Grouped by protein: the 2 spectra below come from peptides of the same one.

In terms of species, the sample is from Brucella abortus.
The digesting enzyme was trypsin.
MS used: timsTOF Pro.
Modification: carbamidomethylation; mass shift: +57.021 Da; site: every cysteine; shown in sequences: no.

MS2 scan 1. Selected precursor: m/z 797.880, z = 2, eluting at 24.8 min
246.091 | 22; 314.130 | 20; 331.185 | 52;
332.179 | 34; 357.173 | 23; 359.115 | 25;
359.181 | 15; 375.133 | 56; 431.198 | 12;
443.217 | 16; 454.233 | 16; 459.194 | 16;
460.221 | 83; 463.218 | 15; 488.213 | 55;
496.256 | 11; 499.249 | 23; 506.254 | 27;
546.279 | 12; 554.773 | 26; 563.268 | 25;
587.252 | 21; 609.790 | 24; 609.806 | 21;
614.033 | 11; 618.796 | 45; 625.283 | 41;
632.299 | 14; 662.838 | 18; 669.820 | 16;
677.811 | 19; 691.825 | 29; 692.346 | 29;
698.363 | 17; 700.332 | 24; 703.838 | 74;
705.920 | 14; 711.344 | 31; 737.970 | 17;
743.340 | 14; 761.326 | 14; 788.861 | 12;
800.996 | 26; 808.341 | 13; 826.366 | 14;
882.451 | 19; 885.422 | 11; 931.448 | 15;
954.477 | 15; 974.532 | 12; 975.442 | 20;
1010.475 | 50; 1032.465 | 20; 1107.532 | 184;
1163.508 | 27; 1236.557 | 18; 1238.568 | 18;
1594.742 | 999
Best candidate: GMGIEPGKDFSEAEK
Posterior probability: 99%
Assignments:
* 1594.742 = p
* 1107.532 = y10
* 460.221 = a5
* 703.838 = y13++
* 488.213 = b5
* 1010.475 = y9
* 618.796 = y11++
* 563.268 = y5
* 609.790 = y11-H2O++
* 246.091 = b3
* 1032.465 = b10
* 1236.557 = y11
* 443.217 = b9++
* 359.181 = b4
* 808.341 = y7-NH3
* 431.198 = int. MGIE
* 788.861 = p-H2O++
* 885.422 = b9

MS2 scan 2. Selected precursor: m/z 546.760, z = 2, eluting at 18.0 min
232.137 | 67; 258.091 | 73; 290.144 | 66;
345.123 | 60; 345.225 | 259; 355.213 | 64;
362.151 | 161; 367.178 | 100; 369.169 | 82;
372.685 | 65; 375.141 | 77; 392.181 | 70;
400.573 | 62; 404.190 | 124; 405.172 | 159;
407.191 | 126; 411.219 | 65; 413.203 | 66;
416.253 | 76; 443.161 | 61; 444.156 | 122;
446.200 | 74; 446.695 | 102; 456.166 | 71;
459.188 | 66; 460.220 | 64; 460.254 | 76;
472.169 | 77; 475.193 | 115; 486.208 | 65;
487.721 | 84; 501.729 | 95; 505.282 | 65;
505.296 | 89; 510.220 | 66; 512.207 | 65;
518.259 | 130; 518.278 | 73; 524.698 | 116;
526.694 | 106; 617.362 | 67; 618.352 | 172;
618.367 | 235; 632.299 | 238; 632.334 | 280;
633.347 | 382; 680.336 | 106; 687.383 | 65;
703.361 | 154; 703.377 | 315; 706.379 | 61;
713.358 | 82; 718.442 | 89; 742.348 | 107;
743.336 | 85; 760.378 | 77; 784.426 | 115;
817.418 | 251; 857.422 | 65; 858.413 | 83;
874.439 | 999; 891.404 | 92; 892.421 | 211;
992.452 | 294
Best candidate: SMGNATDALGR
Posterior probability: 99%
Assignments:
* 874.439 = y9
* 703.377 = y7
* 632.334 = y6
* 345.225 = y3
* 817.418 = y8
* 444.156 = b5-NH3
* 416.253 = y4
* 258.091 = b3-H2O
* 232.137 = y2
* 857.422 = y9-NH3

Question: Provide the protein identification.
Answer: TIGR02302 family protein (BruAb1_1960, Q57AS0).

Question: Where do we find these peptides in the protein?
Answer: GMGIEPGKDFSEAEK (749-763), SMGNATDALGR (764-774).

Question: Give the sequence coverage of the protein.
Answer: 26 of 886 residues; coverage 3%.